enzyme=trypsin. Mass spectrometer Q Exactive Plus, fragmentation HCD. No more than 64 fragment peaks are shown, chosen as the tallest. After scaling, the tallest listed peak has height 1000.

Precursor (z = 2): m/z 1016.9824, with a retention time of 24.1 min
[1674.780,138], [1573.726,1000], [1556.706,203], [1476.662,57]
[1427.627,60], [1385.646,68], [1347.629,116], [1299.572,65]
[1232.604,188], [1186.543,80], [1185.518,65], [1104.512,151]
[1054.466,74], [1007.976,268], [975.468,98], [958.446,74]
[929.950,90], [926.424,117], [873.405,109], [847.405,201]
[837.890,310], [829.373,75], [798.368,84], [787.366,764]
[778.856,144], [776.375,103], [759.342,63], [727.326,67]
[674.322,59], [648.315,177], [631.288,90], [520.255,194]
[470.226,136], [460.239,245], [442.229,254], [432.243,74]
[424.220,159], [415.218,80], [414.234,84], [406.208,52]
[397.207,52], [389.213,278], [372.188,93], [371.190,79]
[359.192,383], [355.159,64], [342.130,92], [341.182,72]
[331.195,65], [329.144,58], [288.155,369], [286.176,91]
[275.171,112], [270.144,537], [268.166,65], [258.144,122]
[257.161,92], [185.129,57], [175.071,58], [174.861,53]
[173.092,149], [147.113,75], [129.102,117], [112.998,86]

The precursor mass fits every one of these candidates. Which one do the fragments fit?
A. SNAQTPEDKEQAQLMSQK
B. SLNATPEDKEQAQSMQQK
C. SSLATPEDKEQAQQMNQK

The answer is C, SSLATPEDKEQAQQMNQK. How many b and y ions does each candidate match? 4 for A, 2 for B and 25 for C.

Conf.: 99%
Matched peaks:
* 129.102 = y1-H2O+
* 147.113 = y1+
* 173.092 = int AT
* 175.071 = b2+
* 185.129 = int LA
* 257.161 = y2-H2O+
* 258.144 = y2-NH3+
* 268.166 = int LAT-H2O
* 270.144 = b3-H2O+
* 275.171 = y2+
* 286.176 = int LAT
* 288.155 = b3+
* 329.144 = int EQA
* 331.195 = a4+
* 341.182 = b4-H2O+
* 342.130 = int PED
* 359.192 = b4+
* 372.188 = y3-NH3+
* 389.213 = y3+
* 432.243 = a5+
* 442.229 = b5-H2O+
* 460.239 = b5+
* 470.226 = int PEDK
* 520.255 = y4+
* 631.288 = y5-NH3+
* 648.315 = y5+
* 674.322 = y11++
* 727.326 = int PEDKEQ
* 759.342 = y6-NH3+
* 776.375 = y6+
* 778.856 = y13-NH3++
* 787.366 = y13++
* 829.373 = y14-NH3++
* 837.890 = y14++
* 847.405 = y7+
* 873.405 = y15++
* 929.950 = y16++
* 958.446 = y8-NH3+
* 975.468 = y8+
* 1007.976 = parent-H2O++
* 1104.512 = y9+
* 1186.543 = b11+
* 1232.604 = y10+
* 1347.629 = y11+
* 1385.646 = b13+
* 1476.662 = y12+
* 1556.706 = y13-NH3+
* 1573.726 = y13+
* 1674.780 = y14+